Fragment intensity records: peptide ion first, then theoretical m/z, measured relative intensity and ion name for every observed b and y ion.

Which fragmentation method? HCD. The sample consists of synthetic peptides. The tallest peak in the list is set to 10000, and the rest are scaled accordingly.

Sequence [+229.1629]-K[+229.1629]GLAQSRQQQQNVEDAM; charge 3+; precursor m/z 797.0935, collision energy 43
150.058;10000 <y1>
221.095;3301 <y2>
294.218;1899 <b1^2>
322.728;1500 <b2^2>
379.270;2500 <b3^2>
414.789;2200 <b4^2>
478.818;3501 <b5^2>
522.334;2000 <b6^2>
587.428;3101 <b1>
600.385;4099 <b7^2>
644.450;1000 <b2>
664.414;3301 <b8^2>
728.443;3701 <b9^2>
757.534;1300 <b3>
792.473;3701 <b10^2>
828.571;1100 <b4>
856.502;4199 <b11^2>
913.523;5898 <b12^2>
956.629;700 <b5>
1027.579;700 <b14^2>
1085.092;1000 <b15^2>

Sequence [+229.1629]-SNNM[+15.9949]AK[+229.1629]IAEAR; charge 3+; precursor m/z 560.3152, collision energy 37
175.119;3101 <y1>
246.156;10000 <y2>
317.202;600 <b1>
375.199;300 <y3>
431.245;800 <b2>
446.236;600 <y4>
458.793;300 <y6^2>
494.311;1500 <y7^2>
545.288;1100 <b3>
559.320;600 <y5>
567.829;100 <y8^2>
617.355;500 <b7^2>
652.873;700 <b8^2>
681.872;100 <y10^2>
692.323;200 <b4>
717.395;2500 <b9^2>
752.913;700 <b10^2>
916.578;100 <y6>
987.615;200 <y7>

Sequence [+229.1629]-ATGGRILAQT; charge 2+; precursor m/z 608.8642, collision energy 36
120.066;500 <y1>
248.124;1500 <y2>
301.207;3701 <b1>
319.161;400 <y3>
336.703;4199 <b5^2>
393.245;800 <b6^2>
402.255;1400 <b2>
432.245;100 <y4>
449.787;1899 <b7^2>
459.276;500 <b3>
485.306;3101 <b8^2>
516.298;600 <b4>
549.335;10000 <b9^2>
672.399;300 <b5>
701.430;200 <y6>
758.452;200 <y7>
815.473;1300 <y8>
898.567;300 <b7>
916.521;2300 <y9>
969.604;400 <b8>